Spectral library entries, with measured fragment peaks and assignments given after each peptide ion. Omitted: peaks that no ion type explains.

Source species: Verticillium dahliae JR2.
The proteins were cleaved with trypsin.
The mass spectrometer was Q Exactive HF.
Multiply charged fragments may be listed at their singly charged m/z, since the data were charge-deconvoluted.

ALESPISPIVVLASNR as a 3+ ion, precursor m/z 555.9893
157.1336 53 a2
158.0917 2 y1-NH3
171.1491 8 int VV-CO
175.1195 10 y1
183.1494 27 int PI-CO
185.0917 5 int SP
185.1286 41 b2
185.1655 10 int IV-CO
199.0716 3 int ES-H2O
199.1445 2 int VV
201.1239 5 int IS
211.1438 17 int PI
213.1592 8 int IV
217.0820 3 int ES
272.1341 6 y2-NH3
280.1668 8 int SPI-H2O
289.1594 4 y2
298.1760 24 int SPI
310.2119 6 int PIV
314.1692 6 b3
359.1677 6 y3-NH3
376.1929 41 y3
385.2087 6 int SPIS
397.2435 3 int SPIV
401.2029 7 b4
409.2788 2 int PIVV
429.2146 2 y4-H2O
430.2037 6 y4-NH3
447.2308 100 y4
508.3096 7 int PISPI
543.2868 2 y5-NH3
560.3151 93 y5
607.3806 3 int PISPIV
611.3353 7 b6
642.3606 2 y6-NH3
659.3825 70 y6
680.3600 15 b7-H2O
698.3774 11 b7
758.4515 45 y7
795.4155 2 b8
871.5289 6 y8
908.5052 17 b9
968.5926 31 y9
1007.5696 12 b10
1055.6128 19 y10
Assignment confidence: 99%

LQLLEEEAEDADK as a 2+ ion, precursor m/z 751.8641
129.1019 2 y1-H2O
130.0858 1 y1-NH3
147.1126 5 y1
199.1801 7 int LL-CO
201.0878 1 int EA
214.1546 8 a2
225.1232 20 b2-NH3
227.1742 6 int LL
242.1498 100 b2
259.0920 2 int EE
262.1390 6 y2
333.1752 6 y3
338.2066 5 b3-NH3
355.2338 33 b3
448.2040 11 y4
501.2215 1 int LEEE
559.2334 2 y5-H2O
577.2480 8 y5
648.2838 17 y6
777.3245 9 y7
888.3594 4 y8-H2O
906.3715 17 y8
1017.3953 5 y9-H2O
1035.4034 37 y9
1148.4941 34 y10
1243.5626 2 y11-H2O
1261.5767 44 y11
1371.6219 3 y12-H2O
Assignment confidence: 99%

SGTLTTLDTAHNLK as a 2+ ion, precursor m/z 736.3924
110.0714 5 imm. H
129.1023 11 y1-H2O
130.0860 7 y1-NH3
145.0606 5 b2
147.1128 13 y1
187.1441 21 int TL-CO
197.1281 7 int TL-H2O
215.1390 16 int TL
218.1138 12 a3
228.0978 50 b3-H2O
246.1085 87 b3
252.1086 5 int HN
260.1963 7 y2
331.1977 11 a4
341.1819 30 b4-H2O
359.1913 7 b4
374.2402 22 y3
442.2296 21 b5-H2O
460.2382 12 b5
494.2743 5 y4-NH3
511.2988 30 y4
543.2767 10 b6-H2O
582.3353 15 y5
613.8397 3 y11^2
656.3582 6 b7-H2O
683.3829 35 y6
781.3768 5 y7-NH3
798.4112 65 y7
911.4921 58 y8
994.5267 3 y9-H2O
995.5112 3 y9-NH3
1012.5416 77 y9
1113.5900 100 y10
1226.6732 8 y11
Assignment confidence: 99%

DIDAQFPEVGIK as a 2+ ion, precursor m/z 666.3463
101.0718 5 imm. Q
102.0560 2 imm. E
120.0815 6 imm. F
129.1026 14 y1-H2O
130.0868 5 y1-NH3
147.1130 10 y1
159.0767 6 int DA-CO
187.0717 10 int DA
200.1037 3 int AQ
201.1237 100 a2
217.1330 3 int FP-CO
227.1035 5 int PE
229.1186 28 b2
245.1290 2 int FP
315.1306 10 int DAQ
317.2179 13 y3
321.6940 1 y6^2
326.1717 7 int PEV
344.1452 33 b3
374.1722 1 int FPE
383.1927 5 int PEVG
415.1828 7 b4
416.2877 16 y4
462.1970 3 int DAQF
496.2781 6 int PEVGI
642.3834 49 y6
690.3124 3 b6
789.4514 35 y7
899.5030 2 y8-H2O
900.4852 11 y8-NH3
917.5148 9 y8
988.5501 7 y9
1103.5739 24 y10
Assignment confidence: 99%